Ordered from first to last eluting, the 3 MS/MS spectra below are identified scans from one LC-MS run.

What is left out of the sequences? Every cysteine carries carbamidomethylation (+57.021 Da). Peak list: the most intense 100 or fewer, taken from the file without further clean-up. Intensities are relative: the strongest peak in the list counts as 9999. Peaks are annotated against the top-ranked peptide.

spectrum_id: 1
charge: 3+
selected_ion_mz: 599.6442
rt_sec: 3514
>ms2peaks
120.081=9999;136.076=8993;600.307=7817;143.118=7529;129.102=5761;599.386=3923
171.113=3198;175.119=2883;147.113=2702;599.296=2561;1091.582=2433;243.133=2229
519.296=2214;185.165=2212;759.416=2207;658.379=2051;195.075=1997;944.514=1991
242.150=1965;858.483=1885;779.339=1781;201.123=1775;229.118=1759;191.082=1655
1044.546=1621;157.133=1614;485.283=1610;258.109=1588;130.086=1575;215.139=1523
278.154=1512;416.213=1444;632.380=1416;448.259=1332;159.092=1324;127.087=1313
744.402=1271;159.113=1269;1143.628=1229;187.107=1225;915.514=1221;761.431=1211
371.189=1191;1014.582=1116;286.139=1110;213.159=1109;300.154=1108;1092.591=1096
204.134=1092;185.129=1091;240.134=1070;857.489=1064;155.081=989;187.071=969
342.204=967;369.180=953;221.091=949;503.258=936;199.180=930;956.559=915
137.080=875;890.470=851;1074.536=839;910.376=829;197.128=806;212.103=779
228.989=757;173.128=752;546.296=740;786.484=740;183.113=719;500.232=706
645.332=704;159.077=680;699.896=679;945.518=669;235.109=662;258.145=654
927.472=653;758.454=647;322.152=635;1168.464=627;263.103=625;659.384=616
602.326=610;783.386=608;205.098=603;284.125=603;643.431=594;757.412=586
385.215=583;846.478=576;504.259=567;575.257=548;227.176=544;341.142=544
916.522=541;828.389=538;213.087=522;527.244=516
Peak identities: 120.081 (imm. F), 136.076 (imm. Y), 137.080 (imm. Y iso1), 175.119 (y_1+), 221.091 (b_2+), 240.134 (int. ASV-H2O), 258.145 (int. ASV), 286.139 (int. GLD), 300.154 (int. LDA), 546.296 (y_9++), 643.431 (y_5+), 758.454 (y_6+), 944.514 (y_8+), 945.518 (y_8+ iso1), 1091.582 (y_9+), 1092.591 (y_9+ iso1)
Peptide: YGLDASVFGEDINKIR
ID confidence: fairly high, 90%
Explained intensity: 23%

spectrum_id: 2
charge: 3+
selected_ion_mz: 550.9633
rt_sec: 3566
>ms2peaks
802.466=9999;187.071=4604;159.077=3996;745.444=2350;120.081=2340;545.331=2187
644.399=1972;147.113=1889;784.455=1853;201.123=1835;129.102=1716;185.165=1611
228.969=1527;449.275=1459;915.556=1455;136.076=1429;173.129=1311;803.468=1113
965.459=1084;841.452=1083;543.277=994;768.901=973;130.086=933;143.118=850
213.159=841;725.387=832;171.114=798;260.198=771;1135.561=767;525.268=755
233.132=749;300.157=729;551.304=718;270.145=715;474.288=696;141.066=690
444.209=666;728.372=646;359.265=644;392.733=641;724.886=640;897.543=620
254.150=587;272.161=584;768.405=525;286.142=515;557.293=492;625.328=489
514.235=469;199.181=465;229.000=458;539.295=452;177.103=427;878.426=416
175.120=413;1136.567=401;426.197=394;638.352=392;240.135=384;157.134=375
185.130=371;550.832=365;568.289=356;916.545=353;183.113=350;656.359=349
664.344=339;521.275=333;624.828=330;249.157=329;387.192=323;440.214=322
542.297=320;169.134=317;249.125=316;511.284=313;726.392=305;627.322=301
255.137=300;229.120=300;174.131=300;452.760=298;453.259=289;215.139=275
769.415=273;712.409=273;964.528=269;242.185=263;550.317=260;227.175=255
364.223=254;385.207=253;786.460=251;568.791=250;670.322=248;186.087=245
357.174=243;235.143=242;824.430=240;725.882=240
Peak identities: 120.081 (imm. F), 129.102 (y_1-H2O+), 130.086 (y_1-NH3+), 147.113 (y_1+), 185.165 (a_2+), 213.159 (b_2+), 521.275 (y_4+), 568.289 (y_10++), 568.791 (y_10++ iso1), 670.322 (y_12++), 878.426 (y_7+), 965.459 (y_8+), 1135.561 (y_10+), 1136.567 (y_10+ iso1)
Peptide: LVVGFGLSDIEDMKK
ID confidence: fairly high, 90%
Explained intensity: 16%
Likely co-fragmented peptide: DALGTVADVIK (2+), giving 187.071 (b_2+), 260.198 (y_2+), 300.157 (b_3+), 357.174 (b_4+), 359.265 (y_3+), 474.288 (y_4+), 545.331 (y_5+), 557.293 (b_6+), 644.399 (y_6+), 745.444 (y_7+), 802.466 (y_8+)

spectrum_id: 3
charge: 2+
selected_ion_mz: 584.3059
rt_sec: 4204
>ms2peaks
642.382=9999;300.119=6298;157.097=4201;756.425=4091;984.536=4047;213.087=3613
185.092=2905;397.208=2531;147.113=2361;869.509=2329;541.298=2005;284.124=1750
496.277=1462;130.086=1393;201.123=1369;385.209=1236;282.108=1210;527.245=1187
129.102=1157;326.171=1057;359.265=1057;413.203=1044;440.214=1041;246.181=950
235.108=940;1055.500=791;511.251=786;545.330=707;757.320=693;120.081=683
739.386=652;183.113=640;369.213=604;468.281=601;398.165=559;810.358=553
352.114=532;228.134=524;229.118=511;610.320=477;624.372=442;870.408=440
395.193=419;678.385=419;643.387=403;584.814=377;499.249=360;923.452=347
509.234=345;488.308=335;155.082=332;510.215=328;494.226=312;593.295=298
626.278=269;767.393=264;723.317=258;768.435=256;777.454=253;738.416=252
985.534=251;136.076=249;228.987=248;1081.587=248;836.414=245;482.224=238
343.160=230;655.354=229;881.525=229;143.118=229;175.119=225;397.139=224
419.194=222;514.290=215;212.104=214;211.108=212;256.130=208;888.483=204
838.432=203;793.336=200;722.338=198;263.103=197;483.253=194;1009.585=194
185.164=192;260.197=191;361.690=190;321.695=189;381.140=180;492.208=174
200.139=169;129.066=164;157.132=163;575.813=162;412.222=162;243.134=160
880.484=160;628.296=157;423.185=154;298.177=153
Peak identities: 120.081 (imm. F), 129.102 (y_1-H2O+), 130.086 (y_1-NH3+), 147.113 (y_1+), 235.108 (a_2+), 260.197 (y_2+), 263.103 (b_2+), 359.265 (y_3+), 678.385 (y_6+), 777.454 (y_7+), 888.483 (y_8-NH3+)
Peptide: DFQVGDFVLK
ID confidence: fairly high, 90%
Explained intensity: 10%

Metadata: Conditions of this sample: organism: Metallosphaera javensis; material: whole cells; treatment: none (host monoculture). Proteins were subjected to digestion with trypsin. The spectra come from Orbitrap Exploris 480, and fragmentation was by HCD.